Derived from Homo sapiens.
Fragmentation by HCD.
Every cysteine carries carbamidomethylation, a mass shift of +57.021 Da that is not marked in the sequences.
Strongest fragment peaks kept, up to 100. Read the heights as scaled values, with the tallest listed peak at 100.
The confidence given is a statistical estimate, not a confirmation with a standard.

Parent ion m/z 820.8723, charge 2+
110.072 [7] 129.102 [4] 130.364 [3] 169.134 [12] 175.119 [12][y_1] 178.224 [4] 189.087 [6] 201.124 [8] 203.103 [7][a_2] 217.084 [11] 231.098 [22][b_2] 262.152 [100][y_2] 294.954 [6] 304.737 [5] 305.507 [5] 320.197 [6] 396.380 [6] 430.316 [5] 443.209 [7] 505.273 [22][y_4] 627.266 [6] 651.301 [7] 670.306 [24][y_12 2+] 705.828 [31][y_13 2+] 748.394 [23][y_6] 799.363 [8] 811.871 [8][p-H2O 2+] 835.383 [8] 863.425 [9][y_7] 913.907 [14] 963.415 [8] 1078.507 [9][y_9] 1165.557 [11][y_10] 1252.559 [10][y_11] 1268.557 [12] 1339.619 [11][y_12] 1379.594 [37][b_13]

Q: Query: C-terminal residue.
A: Arginine (R).

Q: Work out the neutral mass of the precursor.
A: 1639.730 Da; that is (m/z − 1.00728) times 2.

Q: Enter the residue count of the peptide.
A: Peptide length = 15 residues.

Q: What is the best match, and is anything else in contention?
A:
1. TEASSSSQDKDKDSR	99%

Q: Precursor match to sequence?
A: Theoretical m/z 820.8715; mass error +0.9 ppm.

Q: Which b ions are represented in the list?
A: b2 and b13.